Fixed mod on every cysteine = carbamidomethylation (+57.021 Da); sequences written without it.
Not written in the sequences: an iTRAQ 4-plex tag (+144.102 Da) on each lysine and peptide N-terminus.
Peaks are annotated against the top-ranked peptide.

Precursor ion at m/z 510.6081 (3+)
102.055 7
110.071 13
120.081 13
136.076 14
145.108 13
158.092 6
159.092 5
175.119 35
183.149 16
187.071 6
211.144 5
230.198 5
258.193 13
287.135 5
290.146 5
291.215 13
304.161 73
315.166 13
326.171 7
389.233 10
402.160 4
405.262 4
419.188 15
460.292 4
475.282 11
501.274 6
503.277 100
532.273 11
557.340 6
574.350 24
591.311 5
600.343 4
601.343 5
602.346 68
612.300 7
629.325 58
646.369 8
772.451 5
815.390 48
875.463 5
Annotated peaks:
m/z 102.055: imm. E
m/z 145.108: intact tag
m/z 158.092: y1-NH3
m/z 175.119: y1
m/z 183.149: int PI-CO
m/z 187.071: int GE
m/z 211.144: int PI
m/z 230.198: a1
m/z 258.193: b1
m/z 287.135: y2-NH3
m/z 304.161: y2
m/z 315.166: y5++
m/z 326.171: int PID
m/z 389.233: b2
m/z 402.160: y3-NH3
m/z 419.188: y3
m/z 475.282: a3
m/z 503.277: b3
m/z 532.273: y4
m/z 574.350: a4
m/z 602.346: b4
m/z 612.300: y5-NH3
m/z 629.325: y5
m/z 772.451: b6
m/z 815.390: y7
Peptide matches:
1. IMNVIGEPIDER | 0.99
Elemental formula: C63[13C]3H112N17[15N]O21S | Monoisotopic mass: 1528.8041 Da | Explained intensity: 84% | Bond coverage: 11 of 11 | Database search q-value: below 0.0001 | Taxon: Mus musculus | Observed mass: 1528.802 Da | Residues the ladder does not order: none

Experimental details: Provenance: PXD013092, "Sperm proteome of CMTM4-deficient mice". The biological source of the sample is Mus musculus. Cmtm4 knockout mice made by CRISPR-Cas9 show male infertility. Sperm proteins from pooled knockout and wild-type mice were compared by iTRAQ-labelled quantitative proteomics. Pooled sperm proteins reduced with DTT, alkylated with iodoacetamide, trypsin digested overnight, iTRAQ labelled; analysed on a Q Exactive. Recorded for this sample: material: sperm; itraq mix: Cmtm4 knockout and wild type. Proteolysis: trypsin. Mass spectrometer used: Q Exactive.